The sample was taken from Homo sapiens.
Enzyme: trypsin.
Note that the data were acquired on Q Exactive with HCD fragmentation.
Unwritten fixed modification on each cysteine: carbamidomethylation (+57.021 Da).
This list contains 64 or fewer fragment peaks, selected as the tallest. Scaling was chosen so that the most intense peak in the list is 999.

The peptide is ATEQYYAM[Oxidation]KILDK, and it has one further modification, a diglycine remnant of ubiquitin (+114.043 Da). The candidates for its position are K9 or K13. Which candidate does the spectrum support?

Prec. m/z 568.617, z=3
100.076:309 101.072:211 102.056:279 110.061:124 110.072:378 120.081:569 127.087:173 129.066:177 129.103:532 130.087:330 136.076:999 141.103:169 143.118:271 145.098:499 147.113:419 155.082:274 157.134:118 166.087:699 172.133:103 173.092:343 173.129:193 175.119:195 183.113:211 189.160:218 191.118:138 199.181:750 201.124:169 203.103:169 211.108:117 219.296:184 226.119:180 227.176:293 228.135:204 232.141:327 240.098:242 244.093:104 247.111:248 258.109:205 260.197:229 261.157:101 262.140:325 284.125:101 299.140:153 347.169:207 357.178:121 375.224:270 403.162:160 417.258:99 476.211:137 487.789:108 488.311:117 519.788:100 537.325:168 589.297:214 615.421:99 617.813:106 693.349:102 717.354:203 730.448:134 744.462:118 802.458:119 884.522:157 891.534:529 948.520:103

The site is K9, that is, ATEQYYAM[Oxidation]K[GG]ILDK. y1 at 147.113, y2 at 262.140 and y3 at 375.224: consistent with K9, not with K13.

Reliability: 99%
Annotated peaks: 101.072 imm(Q), 102.056 imm(E), 129.103 y1-H2O, 130.087 y1-NH3, 136.076 imm(Y), 145.098 a2, 147.113 y1, 155.082 b2-H2O, 173.092 b2, 262.140 y2, 284.125 b3-H2O, 375.224 y3, 488.311 y4, 693.349 y10-NH3^2, 730.448 y5, 884.522 y7-CH4SO, 948.520 y7